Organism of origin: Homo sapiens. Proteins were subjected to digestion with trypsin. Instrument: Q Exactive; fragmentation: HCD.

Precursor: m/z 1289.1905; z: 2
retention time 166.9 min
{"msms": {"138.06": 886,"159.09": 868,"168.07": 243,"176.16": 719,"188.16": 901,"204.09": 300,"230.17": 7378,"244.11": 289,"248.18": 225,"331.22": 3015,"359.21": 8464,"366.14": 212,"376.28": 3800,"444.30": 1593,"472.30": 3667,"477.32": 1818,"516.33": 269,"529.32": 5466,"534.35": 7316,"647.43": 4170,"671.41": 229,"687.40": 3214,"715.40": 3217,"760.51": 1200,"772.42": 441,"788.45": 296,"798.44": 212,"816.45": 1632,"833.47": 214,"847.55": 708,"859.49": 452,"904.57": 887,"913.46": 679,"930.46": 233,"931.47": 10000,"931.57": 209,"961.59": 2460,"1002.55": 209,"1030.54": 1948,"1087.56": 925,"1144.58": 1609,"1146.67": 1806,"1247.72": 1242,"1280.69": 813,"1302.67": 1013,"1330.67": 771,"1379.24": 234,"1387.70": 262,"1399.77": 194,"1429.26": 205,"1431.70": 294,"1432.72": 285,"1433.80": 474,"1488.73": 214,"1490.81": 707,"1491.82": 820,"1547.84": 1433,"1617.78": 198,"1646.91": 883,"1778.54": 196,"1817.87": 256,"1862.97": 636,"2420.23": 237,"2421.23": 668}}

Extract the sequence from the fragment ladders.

Since the precursor at m/z 1289.1905 has charge 2+, its neutral mass is 2576.366 Da.

y ladder, starting at 19.018 for water plus a proton, read from the C-terminus:
y1 376.28: +357.26 = K(+229.16)
y2 477.32: +101.04 = T
y3 534.35: +57.03 = G
y4 647.43: +113.08 = L/I
y5 760.51: +113.08 = L/I
y6 847.55: +87.04 = S
y7 904.57: +57.02 = G
y8 961.59: +57.02 = G
y10 1146.67: +185.08 = tentatively A + N, or G + Q, order unknown
y11 1247.72: +101.05 = T
y12 1433.80: +186.08 = W
y13 1490.81: +57.01 = G
y14 1547.84: +57.03 = G
y15 1646.91: +99.07 = V
y17 1862.97: +216.06 = tentatively D + T, or E + S, order unknown
Step from the final y ion to the whole peptide (MH+): 714.40 = a gap of unknown composition

b series, N-terminal end first, starting from the mass of a proton (1.007):
b1 359.21: +358.20 = E with the terminal +229.16
b2 472.30: +113.09 = L/I
b3 529.32: +57.02 = G
b4 715.40: +186.08 = W
b5 816.45: +101.05 = T
b6 931.47: +115.02 = D
b7 1030.54: +99.07 = V
b8 1087.56: +57.02 = G
b9 1144.58: +57.02 = G
b10 1330.67: +186.09 = W
b12 1488.73: +158.06 = tentatively A + S, or G + T, order unknown
b 1817.87: +329.14 = a gap of unknown composition

Joining the ladders at b 1488.73 and y 1146.67: 57.02 = G
Joining the ladders at b 1488.73 and y 961.59: 128.06 = Q

The assignment is (tmt)-EIGWTDVGGWTGQGGSILGTK(tmt), and calculation gives its mass as 2576.364 Da. Note that the steps do not separate L from I.

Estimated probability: 99%
Fragment assignments:
931.47	b6
359.21	b1
230.17	whole tag
534.35	y3
529.32	b3
647.43	y4
376.28	y1
472.30	b2
715.40	b4
687.40	a4
331.22	a1
961.59	y8
1030.54	b7
477.32	y2
1146.67	y10
816.45	b5
1144.58	b9
444.30	a2
1547.84	y14
1247.72	y11
760.51	y5
1302.67	a10
1087.56	b8
904.57	y7
1646.91	y15
159.09	W immonium
1491.82	y13 isotope
1280.69	prec-NH3++
1330.67	b10
847.55	y6
1490.81	y13
913.46	b6-H2O
1862.97	y17
1433.80	y12
788.45	a5
244.11	internal-GW
516.33	y3-H2O
1817.87	b16
1488.73	b12
798.44	b5-H2O
1002.55	a7